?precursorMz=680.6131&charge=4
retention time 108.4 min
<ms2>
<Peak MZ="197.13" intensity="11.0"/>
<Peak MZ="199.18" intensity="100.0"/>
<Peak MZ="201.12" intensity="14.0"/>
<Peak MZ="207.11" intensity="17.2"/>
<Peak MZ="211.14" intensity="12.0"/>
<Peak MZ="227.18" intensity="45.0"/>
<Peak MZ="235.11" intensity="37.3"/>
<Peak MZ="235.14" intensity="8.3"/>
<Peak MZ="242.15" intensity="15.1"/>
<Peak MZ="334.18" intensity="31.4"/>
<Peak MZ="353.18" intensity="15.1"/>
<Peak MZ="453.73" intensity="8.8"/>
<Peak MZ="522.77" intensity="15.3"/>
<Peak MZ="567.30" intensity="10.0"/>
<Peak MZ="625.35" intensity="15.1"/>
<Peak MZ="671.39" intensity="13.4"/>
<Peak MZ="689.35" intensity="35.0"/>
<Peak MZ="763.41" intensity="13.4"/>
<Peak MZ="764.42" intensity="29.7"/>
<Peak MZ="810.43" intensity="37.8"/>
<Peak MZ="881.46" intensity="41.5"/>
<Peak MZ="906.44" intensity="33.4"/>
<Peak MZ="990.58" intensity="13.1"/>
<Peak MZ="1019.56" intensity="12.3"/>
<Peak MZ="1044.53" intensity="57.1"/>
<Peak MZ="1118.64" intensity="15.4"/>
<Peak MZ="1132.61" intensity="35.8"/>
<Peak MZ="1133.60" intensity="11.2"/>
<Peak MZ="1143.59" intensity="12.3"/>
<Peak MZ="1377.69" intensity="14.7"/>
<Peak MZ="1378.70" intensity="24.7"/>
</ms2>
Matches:
- LLAGVAHELNNPISFVYANAHALER, very likely, 90%
Monoisotopic mass: 2718.4242 Da | Mass error: -0.3 ppm | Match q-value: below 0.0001 | Protein match: histidine kinase (Pden_3093, A1B6N0) | Protein's organism: Paracoccus denitrificans | Observed mass: 2718.423 Da | Order not fixed by the main ion series: A3-N11, P12-I13, S14-F15, N19-A20, H21-R25
Ion assignments: 625.35 -> y(5), 810.43 -> y(7) +NA, 881.46 -> y(8) +A, 1044.53 -> y(9) +Y, 522.77 -> y(9)²⁺, 1143.59 -> y(10) +V, 1377.69 -> y(12) +SF, 689.35 -> y(12)²⁺, 227.18 -> b(2) +LL, 1132.61 -> b(11), 199.18 -> a(2), 201.12 -> internal-IS, 207.11 -> internal-SF-CO, 211.14 -> internal-PI, 235.11 -> internal-SF, 242.15 -> internal-LAG, 334.18 -> internal-SFV, 1378.70 -> y(12) 13C

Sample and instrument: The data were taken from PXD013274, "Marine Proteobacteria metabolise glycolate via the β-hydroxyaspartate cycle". The sample under study is from Paracoccus denitrificans PD1222. The study asks how marine Proteobacteria assimilate glyoxylate derived from glycolate, and proposes the β-hydroxyaspartate cycle. The proteome of Paracoccus denitrificans grown on glycolate was compared with growth on succinate, with four replicate cultures per carbon source. Conditions of this sample: strain: PD1222; material: cells; time: mid-exponential phase; extract: SDS lysate, tryptic peptides (SP3). Protein cleavage by trypsin. Spectra were acquired on Q Exactive.